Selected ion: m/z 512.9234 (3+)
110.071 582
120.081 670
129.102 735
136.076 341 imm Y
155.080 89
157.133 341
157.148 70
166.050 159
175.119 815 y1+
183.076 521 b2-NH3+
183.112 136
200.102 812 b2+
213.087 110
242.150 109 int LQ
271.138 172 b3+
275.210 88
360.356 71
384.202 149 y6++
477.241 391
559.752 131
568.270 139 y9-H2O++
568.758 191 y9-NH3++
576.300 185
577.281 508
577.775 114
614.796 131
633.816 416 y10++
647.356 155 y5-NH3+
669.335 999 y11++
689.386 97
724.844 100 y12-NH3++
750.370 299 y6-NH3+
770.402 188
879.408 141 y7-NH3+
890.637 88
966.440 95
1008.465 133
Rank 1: AQALQEECGYLRR
Posterior probability: 90%
Modifications: none; Matched intensity: 51%; Backbone bonds with an ion: 4 of 12; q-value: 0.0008; Source protein: IF rod domain-containing protein (NEFH, A0ABI7ZCU4); Position in protein: 217-229; Residues the ladder does not order: A1-Q2, L4-E7, C8-R12

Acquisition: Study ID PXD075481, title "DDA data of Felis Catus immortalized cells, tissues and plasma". Sample origin: Felis catus. Sample details: material: brain tissue; health: healthy. The proteins underwent trypsin digestion. Setup: Q Exactive HF, HCD.